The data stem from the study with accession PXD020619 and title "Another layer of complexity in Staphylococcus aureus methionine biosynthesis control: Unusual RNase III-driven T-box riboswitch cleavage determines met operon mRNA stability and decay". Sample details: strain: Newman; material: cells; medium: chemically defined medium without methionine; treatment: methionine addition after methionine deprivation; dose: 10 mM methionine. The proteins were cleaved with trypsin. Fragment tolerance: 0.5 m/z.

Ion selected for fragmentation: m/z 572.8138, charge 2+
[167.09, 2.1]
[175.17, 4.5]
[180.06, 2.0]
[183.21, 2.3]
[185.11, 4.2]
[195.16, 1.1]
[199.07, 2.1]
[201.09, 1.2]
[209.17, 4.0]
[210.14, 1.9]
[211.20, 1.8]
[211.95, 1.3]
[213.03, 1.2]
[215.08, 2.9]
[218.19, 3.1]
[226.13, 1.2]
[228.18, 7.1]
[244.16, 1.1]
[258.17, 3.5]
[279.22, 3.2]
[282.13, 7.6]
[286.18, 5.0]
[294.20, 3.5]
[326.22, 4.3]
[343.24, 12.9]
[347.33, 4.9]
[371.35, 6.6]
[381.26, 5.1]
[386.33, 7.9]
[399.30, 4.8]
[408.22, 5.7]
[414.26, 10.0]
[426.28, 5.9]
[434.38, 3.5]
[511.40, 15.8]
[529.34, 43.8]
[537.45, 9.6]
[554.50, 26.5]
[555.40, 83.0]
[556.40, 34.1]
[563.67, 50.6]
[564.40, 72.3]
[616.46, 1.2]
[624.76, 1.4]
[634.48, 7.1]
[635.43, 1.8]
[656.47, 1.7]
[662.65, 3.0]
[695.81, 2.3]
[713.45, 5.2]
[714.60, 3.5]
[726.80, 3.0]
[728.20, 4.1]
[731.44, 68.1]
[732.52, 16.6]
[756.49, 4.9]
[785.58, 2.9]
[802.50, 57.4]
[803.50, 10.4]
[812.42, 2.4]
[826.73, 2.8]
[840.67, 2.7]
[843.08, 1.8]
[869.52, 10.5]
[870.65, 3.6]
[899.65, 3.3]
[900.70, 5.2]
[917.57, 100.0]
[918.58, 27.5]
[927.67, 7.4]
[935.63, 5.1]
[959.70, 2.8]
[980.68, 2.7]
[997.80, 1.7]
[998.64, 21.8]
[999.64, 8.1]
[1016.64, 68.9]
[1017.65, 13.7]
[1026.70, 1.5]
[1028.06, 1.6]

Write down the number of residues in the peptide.
11 residues.

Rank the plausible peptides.
KVDAPSGTLEK, high, 99%

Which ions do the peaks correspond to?
y9 917.57
y10 1016.64
y7 731.44
y8 802.50
precursor-18^2 563.67
y9 13C 918.58
b10 998.64
y7 13C 732.52
b5 511.40
y10 13C 1017.65
b3 343.24
b9 869.52
y8 13C 803.50
b4 414.26
b10 13C 999.64
a4 386.33
b2 228.18
y6 634.48
y3-18 371.35
y7-18 713.45
b8 756.49
b3-17 326.22
b9 13C 870.65
y2-18 258.17
y6 13C 635.43

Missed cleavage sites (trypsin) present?
Missed cleavages: 1; C-terminal to K1.

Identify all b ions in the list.
b2, b3, b4, b5, b8, b9 and b10.

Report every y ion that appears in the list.
y6, y7, y8, y9 and y10.

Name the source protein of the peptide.
4-hydroxy-tetrahydrodipicolinate reductase (dapB, A6QGU7), residues 139 to 149.